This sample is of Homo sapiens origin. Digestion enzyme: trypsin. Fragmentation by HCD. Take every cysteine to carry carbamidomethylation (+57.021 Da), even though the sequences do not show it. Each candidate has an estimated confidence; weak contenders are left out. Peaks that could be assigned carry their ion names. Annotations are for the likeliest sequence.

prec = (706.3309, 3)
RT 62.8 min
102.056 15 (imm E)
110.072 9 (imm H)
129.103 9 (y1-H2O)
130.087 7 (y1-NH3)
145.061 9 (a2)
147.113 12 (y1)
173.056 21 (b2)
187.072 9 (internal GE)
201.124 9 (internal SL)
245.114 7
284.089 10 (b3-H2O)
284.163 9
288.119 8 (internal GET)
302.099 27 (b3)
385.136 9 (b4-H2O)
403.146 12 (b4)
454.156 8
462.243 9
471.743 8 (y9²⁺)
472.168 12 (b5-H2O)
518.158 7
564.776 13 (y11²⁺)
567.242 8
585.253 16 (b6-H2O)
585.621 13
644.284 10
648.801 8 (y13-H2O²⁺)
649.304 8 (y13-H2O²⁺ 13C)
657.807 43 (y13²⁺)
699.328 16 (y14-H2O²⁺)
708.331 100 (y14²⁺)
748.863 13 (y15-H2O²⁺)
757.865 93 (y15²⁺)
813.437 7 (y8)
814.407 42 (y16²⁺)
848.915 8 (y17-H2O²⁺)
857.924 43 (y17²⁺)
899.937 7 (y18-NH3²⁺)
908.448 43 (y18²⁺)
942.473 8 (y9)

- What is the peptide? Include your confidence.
  DGETSLVTGEADEGRAGTSHK 99%